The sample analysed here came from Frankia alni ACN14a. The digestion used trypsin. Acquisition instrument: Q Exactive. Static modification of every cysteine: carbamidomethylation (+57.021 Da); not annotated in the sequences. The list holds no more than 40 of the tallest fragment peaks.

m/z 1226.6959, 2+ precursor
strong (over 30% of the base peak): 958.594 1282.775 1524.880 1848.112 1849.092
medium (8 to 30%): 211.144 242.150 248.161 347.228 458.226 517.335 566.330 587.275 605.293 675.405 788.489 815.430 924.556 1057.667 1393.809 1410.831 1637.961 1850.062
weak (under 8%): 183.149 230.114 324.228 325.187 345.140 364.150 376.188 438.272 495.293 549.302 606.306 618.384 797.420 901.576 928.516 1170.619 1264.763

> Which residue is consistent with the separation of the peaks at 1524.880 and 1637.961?
For a gap of 113.081, the match is leucine or isoleucine (L/I), with residue mass 113.084.

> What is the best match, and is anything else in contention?
- GALFDTPIINQPQVGILGTGIVTK, probability 99%

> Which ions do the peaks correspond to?
183.15: internal PI-CO, 211.14: internal PI, 242.15: b3, 248.16: y2, 324.23: internal PII, 325.19: internal PQV, 347.23: y3, 364.15: internal FDT, 376.19: internal LFD, 438.27: internal PIIN, 495.29: internal PQVGI, 517.34: y5, 566.33: internal PIINQ, 605.29: b6, 618.38: y6, 675.41: y7, 788.49: y8, 797.42: b8-H2O, 815.43: b8, 901.58: y9, 924.56: y18++, 928.52: b9, 958.59: y10, 1057.67: y11, 1170.62: b11, 1264.76: y13-H2O, 1282.78: y13, 1393.81: y14-NH3, 1410.83: y14, 1524.88: y15, 1637.96: y16, 1848.11: y18

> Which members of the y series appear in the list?
y2, y3, y5, y6, y7, y8, y9, y10, y11, y13, y14, y15, y16 and y18.

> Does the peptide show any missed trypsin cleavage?
No missed cleavages.